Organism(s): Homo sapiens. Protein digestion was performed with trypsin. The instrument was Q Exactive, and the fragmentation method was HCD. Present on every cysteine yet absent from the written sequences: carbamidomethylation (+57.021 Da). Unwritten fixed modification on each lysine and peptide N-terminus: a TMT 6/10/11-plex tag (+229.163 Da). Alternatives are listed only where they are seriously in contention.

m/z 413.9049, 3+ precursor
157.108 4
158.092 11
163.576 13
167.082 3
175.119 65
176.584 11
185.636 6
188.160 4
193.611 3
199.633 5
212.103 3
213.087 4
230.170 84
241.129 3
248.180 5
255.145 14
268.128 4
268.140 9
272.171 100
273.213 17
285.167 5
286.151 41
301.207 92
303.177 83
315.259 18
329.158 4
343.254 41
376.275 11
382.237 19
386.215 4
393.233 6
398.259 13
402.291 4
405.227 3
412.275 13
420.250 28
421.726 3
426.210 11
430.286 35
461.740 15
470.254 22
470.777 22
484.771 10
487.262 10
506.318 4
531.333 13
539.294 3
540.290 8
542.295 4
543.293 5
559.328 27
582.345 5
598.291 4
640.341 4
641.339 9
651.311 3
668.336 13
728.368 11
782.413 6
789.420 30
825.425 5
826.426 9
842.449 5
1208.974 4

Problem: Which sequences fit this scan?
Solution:
1. APPSTREPR [0.99]

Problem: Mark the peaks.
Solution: y(1) 175.119 | y(2) 272.171 | y(7) 842.449 | y(7)++ 421.726 | y(8)++ 470.254 | b(1) 301.207 | b(2) 398.259 | b(4) 582.345 | b(6)++ 420.250 | b(7)++ 484.771 | y(1)-H2O 157.108 | y(1)-NH3 158.092 | y(2)-NH3 255.145 | y(4)-NH3 540.290 | y(5)-NH3 641.339 | y(6)-NH3 728.368 | y(7)-NH3 825.425 | y(8)-NH3++ 461.740 | a(1) 273.213 | internal RE-H2O 268.140 | internal RE 286.151 | internal PPSTR 539.294 | internal PPSTRE 668.336 | intact tag 230.170

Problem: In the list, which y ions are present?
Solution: y1, y2, y7 and y8.

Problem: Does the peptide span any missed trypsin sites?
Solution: 1, after R6.

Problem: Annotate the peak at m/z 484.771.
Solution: You are looking at b(7)++ at m/z 484.771, which corresponds to the first 7 residues (APPSTRE), charge 2+.

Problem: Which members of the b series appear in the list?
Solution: b1, b2, b4, b6 and b7.